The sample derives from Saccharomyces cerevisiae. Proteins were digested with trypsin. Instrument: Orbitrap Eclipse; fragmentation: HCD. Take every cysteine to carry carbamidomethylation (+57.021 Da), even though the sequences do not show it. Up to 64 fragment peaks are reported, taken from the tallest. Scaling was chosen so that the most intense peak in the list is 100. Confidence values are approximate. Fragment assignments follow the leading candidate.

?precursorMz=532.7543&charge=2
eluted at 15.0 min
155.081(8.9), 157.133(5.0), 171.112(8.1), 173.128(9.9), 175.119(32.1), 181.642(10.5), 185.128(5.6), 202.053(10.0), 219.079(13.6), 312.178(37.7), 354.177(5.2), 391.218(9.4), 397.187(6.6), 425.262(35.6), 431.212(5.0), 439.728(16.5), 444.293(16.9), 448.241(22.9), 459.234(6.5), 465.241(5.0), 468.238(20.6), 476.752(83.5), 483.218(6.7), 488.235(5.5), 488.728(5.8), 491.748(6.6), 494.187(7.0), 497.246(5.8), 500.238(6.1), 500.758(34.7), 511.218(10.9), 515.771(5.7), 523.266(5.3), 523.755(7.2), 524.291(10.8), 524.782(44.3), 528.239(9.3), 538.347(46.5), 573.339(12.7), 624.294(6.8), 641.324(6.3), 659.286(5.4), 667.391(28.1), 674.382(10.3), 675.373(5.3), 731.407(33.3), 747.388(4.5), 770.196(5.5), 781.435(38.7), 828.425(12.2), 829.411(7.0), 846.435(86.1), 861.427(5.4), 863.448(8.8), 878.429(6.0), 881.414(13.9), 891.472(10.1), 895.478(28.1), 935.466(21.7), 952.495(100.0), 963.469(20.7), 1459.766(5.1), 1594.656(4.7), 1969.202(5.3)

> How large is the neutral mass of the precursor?
Take the m/z, subtract 1.00728, multiply what remains by 2, and you get 1063.494 Da.

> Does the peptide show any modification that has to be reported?
Yes. To be listed: oxidation on M2.

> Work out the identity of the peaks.
155.081 (b2-CH4SO), 175.119 (y1), 219.079 (b2), 444.293 (y4), 465.241 (y9-CH4SO++), 488.235 (y9-H2O++), 488.728 (y9-NH3++), 497.246 (y9++), 500.758 (p-CH4SO++), 523.755 (p-H2O++), 573.339 (y5), 674.382 (y6), 731.407 (y7), 828.425 (y8-H2O), 829.411 (y8-NH3), 846.435 (y8)

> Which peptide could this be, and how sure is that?
1) AM(+15.99)DGTEGLVR [secure]

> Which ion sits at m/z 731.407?
At m/z 731.407: y7, corresponding to the last 7 residues (GTEGLVR), charge 1+.